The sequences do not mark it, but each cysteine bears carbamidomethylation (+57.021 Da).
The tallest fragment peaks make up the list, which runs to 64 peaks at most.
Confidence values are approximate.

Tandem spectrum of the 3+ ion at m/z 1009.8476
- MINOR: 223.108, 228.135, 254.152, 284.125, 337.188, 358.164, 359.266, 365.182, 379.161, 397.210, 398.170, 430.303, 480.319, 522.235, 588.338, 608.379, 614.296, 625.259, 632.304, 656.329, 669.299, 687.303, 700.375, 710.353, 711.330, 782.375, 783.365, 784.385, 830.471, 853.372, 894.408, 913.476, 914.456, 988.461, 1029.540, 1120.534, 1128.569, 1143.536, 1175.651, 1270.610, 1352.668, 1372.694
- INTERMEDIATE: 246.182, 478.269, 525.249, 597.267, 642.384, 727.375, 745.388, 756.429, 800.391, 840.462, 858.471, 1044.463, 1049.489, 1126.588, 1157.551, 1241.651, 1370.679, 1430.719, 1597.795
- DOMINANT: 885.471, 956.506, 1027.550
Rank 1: SYQGPVLIGSSQGGVNIEDVAAENPDAIVK
Match probability: 99%
Molecular formula: C131H211N35O47
Calculated mass: 3026.5197 Da
Matched intensity: 68%
Bond coverage: 15 of 29
Organism: Danio rerio
Precursor neutral mass: 3026.521 Da
Residues the ladder does not order: S1-Q3, G4-V6, G9-V15, N16-I17, D19-V20, P25-D26, V29-K30
Labelled peaks:
a2	223.108
int. NI	228.135
y2	246.182
int. GPV	254.152
int. PDA	284.125
int. IED	358.164
y3	359.266
b3	379.161
int. PDAI	397.210
int. NPDA	398.170
y4	430.303
int. PVLIG	480.319
b6-H2O	614.296
b6	632.304
y6	642.384
b7-H2O	727.375
b7	745.388
y7	756.429
b8-H2O	840.462
b8	858.471
y8	885.471
y9	956.506
y10	1027.550
y12	1241.651
y13-H2O	1352.668
y13	1370.679
b15	1430.719
y15	1597.795

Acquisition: The biological source of the sample is Danio rerio. Sample details: material: regenerating mandible tissue. Protease used: trypsin. Instrument for these spectra: Q Exactive HF. These are deconvoluted peaks, so an ion of higher charge, the precursor included, can appear at its 1+ m/z.